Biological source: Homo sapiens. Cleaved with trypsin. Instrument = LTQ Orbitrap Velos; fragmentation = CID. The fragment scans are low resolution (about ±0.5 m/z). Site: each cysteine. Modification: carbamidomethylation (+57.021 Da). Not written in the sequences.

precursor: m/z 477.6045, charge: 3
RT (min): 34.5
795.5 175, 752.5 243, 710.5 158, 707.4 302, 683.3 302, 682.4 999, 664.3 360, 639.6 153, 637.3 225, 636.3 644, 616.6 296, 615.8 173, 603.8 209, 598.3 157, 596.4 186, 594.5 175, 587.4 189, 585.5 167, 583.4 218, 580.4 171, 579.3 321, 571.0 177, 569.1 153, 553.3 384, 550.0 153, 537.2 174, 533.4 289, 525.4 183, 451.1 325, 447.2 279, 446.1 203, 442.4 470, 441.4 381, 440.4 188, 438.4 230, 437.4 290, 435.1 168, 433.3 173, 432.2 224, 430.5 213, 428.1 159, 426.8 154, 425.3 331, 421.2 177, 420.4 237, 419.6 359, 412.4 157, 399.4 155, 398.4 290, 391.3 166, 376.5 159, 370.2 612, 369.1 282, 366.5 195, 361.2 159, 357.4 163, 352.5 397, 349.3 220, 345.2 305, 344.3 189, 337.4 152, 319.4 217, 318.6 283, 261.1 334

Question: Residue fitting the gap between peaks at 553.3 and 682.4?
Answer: Peak-to-peak difference 129.1; matches glutamate (E), residue mass 129.0.

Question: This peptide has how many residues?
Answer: Its length is 12 residues.

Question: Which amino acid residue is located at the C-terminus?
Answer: The residue is lysine (K).

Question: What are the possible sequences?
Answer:
1. R[+10.0083]LGQNGIEDFK[+8.0142]K[+8.0142] | 99%

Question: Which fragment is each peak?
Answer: 318.6: b6^2+; 337.4: b3; 398.4: y6^2+; 426.8: y7^2+; 553.3: y4; 571.0: b10^2+; 579.3: b5; 636.3: b6; 637.3: b6 13C; 682.4: y5; 683.3: y5 13C; 795.5: y6

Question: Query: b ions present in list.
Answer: b3, b5, b6 and b10.

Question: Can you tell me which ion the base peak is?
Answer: For m/z 682.4, the assignment is y5: the last 5 residues (EDFKK), charge 1+.

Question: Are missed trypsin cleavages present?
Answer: Count: 0.

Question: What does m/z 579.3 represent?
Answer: m/z 579.3 represents b5, namely the first 5 residues (RLGQN), charge 1+.